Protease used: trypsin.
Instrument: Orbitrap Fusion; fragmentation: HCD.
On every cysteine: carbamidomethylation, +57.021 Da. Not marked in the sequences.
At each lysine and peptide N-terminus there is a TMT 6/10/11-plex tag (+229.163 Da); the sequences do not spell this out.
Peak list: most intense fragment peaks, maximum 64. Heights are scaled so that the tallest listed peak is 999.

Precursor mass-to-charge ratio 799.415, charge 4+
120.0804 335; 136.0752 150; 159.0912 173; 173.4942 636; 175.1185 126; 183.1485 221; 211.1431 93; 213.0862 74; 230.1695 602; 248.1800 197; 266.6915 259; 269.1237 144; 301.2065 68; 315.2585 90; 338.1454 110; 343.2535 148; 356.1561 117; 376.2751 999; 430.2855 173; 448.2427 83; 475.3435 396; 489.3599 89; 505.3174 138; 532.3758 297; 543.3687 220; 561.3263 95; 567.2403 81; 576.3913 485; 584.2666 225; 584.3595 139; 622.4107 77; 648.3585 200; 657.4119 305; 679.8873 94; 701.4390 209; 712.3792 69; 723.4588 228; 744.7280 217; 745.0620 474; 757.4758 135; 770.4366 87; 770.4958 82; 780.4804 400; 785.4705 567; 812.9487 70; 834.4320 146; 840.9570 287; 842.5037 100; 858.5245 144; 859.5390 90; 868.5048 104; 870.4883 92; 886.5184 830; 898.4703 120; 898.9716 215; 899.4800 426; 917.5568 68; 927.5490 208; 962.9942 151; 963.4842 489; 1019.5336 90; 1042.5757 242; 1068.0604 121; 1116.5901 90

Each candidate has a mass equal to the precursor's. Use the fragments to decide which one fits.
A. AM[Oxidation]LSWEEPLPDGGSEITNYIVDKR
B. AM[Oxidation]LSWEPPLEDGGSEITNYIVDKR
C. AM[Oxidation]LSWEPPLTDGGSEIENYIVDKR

Answer: B, AM[Oxidation]LSWEPPLEDGGSEITNYIVDKR. Matched b and y ions by option: 14 for A, 18 for B and 16 for C.

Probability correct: 99%
Fragment matches: {"Y immonium": 136.0752, "W immonium": 159.0912, "y1": 175.1185, "cleaved tag": 230.1695, "y2 2+": 266.6915, "b1": 301.2065, "y5 2+": 430.2855, "b2": 448.2427, "y2": 532.3758, "b3": 561.3263, "b4-CH4SO": 584.3595, "b4": 648.3585, "y17 3+": 712.3792, "y18 3+": 744.7280, "y18 3+ iso1": 745.0620, "b5-CH4SO": 770.4366, "b5": 834.4320, "y13 2+": 840.9570, "y14 2+": 898.4703, "y14 2+ iso1": 898.9716, "b6-CH4SO": 899.4800, "y15 2+": 962.9942, "b6": 963.4842, "y16 2+": 1019.5336, "y17 2+": 1068.0604, "y18 2+": 1116.5901}
Apparently also in the isolation window: ISINQTPGNSLDFGFTVK/3 at m/z 799.45, with y1 376.2751, y2 475.3435, b3 543.3687, y3 576.3913, b4 657.4119, y4 723.4588, y5 780.4804, b5 785.4705, b6 886.5184, y6 927.5490, y7 1042.5757